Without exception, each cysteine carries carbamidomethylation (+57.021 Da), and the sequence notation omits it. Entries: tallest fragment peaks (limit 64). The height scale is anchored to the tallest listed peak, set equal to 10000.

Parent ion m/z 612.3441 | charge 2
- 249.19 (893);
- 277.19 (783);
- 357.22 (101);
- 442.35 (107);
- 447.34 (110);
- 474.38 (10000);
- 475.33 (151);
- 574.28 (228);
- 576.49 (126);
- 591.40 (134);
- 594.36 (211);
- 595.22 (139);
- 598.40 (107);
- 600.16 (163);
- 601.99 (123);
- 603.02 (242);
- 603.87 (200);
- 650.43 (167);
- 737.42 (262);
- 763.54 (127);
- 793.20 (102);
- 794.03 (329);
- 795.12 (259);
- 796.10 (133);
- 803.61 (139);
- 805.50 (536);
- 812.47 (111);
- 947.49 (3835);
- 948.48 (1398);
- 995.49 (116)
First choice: YIPLYIQWK, probability 0.99
Modified residues: none; Elemental formula: C63H90N12O13; Calculated mass: 1222.6750 Da; Mass error: -1.1 ppm
Identified fragments:
| m/z | ion |
|---|---|
| 474.38 | y7^2+ |
| 947.49 | y7 |
| 948.48 | y7 isotope |
| 249.19 | a2 |
| 277.19 | b2 |
| 737.42 | y5 |
| 574.28 | y4 |

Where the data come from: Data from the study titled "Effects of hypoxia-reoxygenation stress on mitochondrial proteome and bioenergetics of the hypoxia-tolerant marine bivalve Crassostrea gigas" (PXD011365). The sample was prepared from Magallana gigas. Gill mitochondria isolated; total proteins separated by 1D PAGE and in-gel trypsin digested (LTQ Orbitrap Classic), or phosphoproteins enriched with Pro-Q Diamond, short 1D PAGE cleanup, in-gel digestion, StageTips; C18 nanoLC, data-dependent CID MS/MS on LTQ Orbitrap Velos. Sample details: material: gill mitochondria; extract: phosphoprotein-enriched mitochondrial proteins. The protease used was trypsin. MS2 resolution: low (0.5 m/z tolerance).